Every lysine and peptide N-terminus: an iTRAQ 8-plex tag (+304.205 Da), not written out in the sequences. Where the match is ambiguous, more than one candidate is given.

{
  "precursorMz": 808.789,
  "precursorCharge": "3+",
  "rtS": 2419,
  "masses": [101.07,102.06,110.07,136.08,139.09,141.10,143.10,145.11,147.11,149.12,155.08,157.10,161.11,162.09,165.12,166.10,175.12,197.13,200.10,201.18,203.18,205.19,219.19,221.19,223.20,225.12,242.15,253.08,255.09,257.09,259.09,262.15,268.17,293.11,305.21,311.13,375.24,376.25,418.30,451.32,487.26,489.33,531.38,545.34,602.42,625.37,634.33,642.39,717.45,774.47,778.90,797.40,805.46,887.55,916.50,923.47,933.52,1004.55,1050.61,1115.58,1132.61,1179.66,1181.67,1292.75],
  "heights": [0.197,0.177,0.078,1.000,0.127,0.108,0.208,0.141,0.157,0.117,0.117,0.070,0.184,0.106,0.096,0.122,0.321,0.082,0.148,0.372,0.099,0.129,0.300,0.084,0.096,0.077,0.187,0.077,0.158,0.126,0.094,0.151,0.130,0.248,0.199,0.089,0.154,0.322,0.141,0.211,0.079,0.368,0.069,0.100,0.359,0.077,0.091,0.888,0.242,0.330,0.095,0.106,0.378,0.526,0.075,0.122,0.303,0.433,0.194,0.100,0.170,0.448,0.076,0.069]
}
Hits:
* ALLN(deam)GLYELQAQYPGILSR [firm]
PTMs: deamidation on N4
Elemental formula: C104[13C]7H178N27[15N]O32
Calculated mass: 2423.3367 Da
Explained intensity: 66%
Protein match: 4-aminobutyrate aminotransferase, mitochondrial (A0A3Q1G5L0)
Protein positions: 390-408
Protein's organism: Acanthochromis polyacanthus
Stretches of unproven order: G15-I16
What each peak is: imm(Y) (136.08) | y6 (642.39) | b6 (887.55) | b8 (1179.66) | y9 (1004.55) | y7 (805.46) | b2 (489.33) | b3 (602.42) | b5 (774.47) | b1 (376.25) | y1 (175.12) | y8 (933.52) | internal YE (293.11) | b4 (717.45) | whole tag (305.21) | imm(Q) (101.07) | b7 (1050.61) | internal LQ (242.15) | imm(E) (102.06) | y10 (1132.61) | y3 (375.24) | y2 (262.15) | internal QA (200.10) | internal PGI (268.17) | internal PG (155.08) | y10-17 (1115.58) | y5 (545.34) | y6-17 (625.37) | b9 (1292.75)

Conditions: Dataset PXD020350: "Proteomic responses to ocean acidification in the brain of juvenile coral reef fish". Material from Acanthochromis polyacanthus was analysed. Conditions of this sample: material: whole brain; time: juvenile, 5 weeks old; extract: protein, tryptic peptides, SCX fractionated; mixed channels: control and elevated CO2 (short-term, long-term, inter-generational) for sensitive and tolerant parental phenotypes. enzyme=trypsin. Spectra from Q Exactive HF.